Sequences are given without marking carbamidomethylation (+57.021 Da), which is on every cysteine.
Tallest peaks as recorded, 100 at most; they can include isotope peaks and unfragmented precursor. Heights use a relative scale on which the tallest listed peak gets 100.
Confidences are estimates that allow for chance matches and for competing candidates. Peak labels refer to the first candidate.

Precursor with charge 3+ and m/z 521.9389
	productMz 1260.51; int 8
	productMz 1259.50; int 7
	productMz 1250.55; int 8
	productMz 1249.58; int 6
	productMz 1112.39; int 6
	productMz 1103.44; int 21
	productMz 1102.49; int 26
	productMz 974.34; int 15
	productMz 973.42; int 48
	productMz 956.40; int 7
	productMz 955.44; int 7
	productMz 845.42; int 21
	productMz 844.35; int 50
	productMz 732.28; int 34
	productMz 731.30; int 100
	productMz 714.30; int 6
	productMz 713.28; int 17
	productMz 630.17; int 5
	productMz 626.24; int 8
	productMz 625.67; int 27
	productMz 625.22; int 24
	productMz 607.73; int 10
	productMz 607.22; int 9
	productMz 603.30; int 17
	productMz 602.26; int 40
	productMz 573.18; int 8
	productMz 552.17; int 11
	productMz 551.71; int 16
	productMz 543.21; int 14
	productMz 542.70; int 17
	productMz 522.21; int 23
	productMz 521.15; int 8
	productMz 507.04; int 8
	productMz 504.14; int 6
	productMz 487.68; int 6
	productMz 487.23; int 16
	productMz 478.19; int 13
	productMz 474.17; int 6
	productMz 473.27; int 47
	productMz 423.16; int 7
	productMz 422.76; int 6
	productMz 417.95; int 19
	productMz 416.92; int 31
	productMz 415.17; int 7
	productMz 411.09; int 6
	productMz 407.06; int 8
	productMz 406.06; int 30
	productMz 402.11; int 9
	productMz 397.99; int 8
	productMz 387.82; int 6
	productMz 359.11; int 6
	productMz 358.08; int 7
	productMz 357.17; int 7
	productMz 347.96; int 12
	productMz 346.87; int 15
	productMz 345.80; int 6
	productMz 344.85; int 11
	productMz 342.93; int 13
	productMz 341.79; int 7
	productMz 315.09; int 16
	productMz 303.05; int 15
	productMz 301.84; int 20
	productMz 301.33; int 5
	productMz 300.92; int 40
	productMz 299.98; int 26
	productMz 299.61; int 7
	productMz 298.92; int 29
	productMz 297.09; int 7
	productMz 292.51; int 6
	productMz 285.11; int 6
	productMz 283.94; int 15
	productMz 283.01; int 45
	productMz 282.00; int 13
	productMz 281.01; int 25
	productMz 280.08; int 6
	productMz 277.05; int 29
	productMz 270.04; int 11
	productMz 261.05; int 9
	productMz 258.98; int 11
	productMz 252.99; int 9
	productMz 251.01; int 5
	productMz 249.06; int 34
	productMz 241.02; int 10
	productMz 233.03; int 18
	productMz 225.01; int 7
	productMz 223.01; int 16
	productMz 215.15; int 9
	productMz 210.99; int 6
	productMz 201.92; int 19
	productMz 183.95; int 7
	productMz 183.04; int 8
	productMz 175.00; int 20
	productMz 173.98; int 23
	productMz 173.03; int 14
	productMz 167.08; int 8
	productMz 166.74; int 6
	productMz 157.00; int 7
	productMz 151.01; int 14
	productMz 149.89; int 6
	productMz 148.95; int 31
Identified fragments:
mz,ion
175.00,y1
402.11,y3
473.27,y4
602.26,y5
731.30,y6
844.35,y7
423.16,y7^2
973.42,y8
487.23,y8^2
1102.49,y9
551.71,y9^2
1249.58,y10
625.22,y10^2
201.92,b2
315.09,b3
416.92,b7^2
157.00,y1-H2O
713.28,y6-H2O
357.17,y6-H2O^2
955.44,y8-H2O
542.70,y9-H2O^2
297.09,b3-H2O
173.98,a2
474.17,y4 13C
603.30,y5 13C
732.28,y6 13C
845.42,y7 13C
974.34,y8 13C
1103.44,y9 13C
Call: NSIFEEIEEAVKR (0.99)
Elemental formula: C68H110N18O24; Calculated mass: 1562.7940 Da; Error: +0.5 ppm; Backbone bonds with an ion: 10 of 12; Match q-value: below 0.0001; Neutral mass: 1562.795 Da; Stretches of unproven order: N1-S2, V11-K12

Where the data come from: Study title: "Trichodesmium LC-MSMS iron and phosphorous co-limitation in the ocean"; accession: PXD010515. Source species: Trichodesmium erythraeum IMS101. Trichodesmium erythraeum IMS101 was grown under replete, iron-limited, phosphorus-limited and Fe/P co-limited conditions. Cell lines had been selected under 380 or 750 ppm CO2 for about 7 years. The study compares label-free proteomes across nutrient and CO2 treatments with three biological replicates each. Sample conditions: strain: IMS101. Peptides were produced with trypsin as the protease. Run on Orbitrap Fusion. Fragment m/z values are accurate only to about 0.5.